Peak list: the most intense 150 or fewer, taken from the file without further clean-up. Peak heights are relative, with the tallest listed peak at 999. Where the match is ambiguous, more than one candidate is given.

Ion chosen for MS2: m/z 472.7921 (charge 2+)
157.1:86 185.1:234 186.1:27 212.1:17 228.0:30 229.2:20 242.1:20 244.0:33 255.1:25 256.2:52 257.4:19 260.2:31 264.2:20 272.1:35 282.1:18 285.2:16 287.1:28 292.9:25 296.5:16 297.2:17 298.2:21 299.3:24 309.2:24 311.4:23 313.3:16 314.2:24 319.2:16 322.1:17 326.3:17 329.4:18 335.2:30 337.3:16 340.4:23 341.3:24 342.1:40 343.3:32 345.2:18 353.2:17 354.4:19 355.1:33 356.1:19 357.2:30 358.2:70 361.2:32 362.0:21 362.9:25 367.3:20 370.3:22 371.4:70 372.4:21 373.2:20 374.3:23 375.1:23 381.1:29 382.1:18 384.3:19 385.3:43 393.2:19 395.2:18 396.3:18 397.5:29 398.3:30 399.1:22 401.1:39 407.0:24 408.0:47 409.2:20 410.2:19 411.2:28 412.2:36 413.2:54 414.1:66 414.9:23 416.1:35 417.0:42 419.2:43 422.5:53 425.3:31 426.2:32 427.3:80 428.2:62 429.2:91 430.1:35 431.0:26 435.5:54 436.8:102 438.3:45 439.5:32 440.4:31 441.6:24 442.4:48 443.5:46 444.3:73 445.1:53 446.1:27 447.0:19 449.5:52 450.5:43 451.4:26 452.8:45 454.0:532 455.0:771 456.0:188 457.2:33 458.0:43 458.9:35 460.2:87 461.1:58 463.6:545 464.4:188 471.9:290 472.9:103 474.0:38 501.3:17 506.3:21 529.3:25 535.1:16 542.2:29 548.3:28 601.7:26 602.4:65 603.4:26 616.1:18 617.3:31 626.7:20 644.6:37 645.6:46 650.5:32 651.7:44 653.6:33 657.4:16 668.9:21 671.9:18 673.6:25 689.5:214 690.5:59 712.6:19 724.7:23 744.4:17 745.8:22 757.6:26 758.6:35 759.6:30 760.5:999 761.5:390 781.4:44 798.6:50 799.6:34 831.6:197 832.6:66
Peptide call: IAASTQILK
Probability correct: 99%
Mods: none
Theoretical neutral mass: 943.5702 Da
Share of listed intensity explained: 34%
Backbone bonds with an ion: 7 of 8
Source protein: MutS domain V (SAMN02745229_01046, A0A1M5WK65)
Protein positions: 465-473
Peak assignments:
760.5 y7
463.6 prec-H2O^2
761.5 y7 isotope
185.1 b2
689.5 y6
831.6 y8
157.1 a2
427.3 b5-NH3
444.3 b5
832.6 y8 isotope
602.4 y5
690.5 y6 isotope
256.2 b3
798.6 b8
260.2 y2
603.4 y5 isotope

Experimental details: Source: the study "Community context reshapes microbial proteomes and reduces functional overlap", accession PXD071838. Protease for the digest: trypsin. The fragmentation method was CID. MS2 resolution: low (0.5 m/z tolerance).